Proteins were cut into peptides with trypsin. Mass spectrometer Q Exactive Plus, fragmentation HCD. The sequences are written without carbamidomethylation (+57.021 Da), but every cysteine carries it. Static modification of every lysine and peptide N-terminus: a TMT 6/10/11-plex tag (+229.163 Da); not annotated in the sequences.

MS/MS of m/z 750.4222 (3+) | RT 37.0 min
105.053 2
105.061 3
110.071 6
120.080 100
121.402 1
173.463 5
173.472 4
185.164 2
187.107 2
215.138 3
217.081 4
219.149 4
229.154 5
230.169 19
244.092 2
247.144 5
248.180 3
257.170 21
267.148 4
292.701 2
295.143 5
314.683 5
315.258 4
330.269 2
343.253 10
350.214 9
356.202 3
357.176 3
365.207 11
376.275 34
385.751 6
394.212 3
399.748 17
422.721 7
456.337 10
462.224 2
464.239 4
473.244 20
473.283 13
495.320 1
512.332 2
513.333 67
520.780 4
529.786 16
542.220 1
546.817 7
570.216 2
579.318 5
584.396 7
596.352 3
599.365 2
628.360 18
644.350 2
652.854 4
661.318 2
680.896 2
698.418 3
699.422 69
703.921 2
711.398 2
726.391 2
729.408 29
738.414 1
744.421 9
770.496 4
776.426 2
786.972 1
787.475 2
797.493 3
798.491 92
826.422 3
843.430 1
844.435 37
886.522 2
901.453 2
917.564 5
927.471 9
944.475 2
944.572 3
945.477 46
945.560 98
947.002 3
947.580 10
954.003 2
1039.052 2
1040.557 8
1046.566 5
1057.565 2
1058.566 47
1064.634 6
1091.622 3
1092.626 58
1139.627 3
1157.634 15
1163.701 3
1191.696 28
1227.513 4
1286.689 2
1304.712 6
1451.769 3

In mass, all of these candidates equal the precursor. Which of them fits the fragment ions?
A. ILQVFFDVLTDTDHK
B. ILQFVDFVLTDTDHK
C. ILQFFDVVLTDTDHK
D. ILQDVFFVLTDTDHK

ILQDVFFVLTDTDHK, option D.

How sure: 99%
Ions assigned:
y1 376.275
y2 513.333
y2^2 257.170
y3 628.360
y3^2 314.683
y4 729.408
y4^2 365.207
y5 844.435
y5^2 422.721
y6 945.477
y6^2 473.244
y7 1058.566
y7^2 529.786
y8 1157.634
y8^2 579.318
y9 1304.712
y9^2 652.854
y10 1451.769
y10^2 726.391
y14^2 954.003
b1 343.253
b2 456.337
b3 584.396
b4 699.422
b5 798.491
b6 945.560
b7 1092.626
b8 1191.696
y2-H2O 495.320
y4-H2O 711.398
y4-H2O^2 356.202
y5-H2O 826.422
y6-H2O 927.471
y6-H2O^2 464.239
y7-H2O 1040.557
y7-H2O^2 520.780
y8-H2O 1139.627
y9-H2O 1286.689
a1 315.258
a5 770.496
a6 917.564
a7 1064.634
a8 1163.701
precursor-H2O^3 744.421
internal LT 215.138
internal TD 217.081
internal VF-CO 219.149
internal QD 244.092
internal VF 247.144
internal FF-CO 267.148
internal FF 295.143
internal LQD 357.176
internal VFF 394.212
H immonium 110.071
F immonium 120.080
whole tag 230.169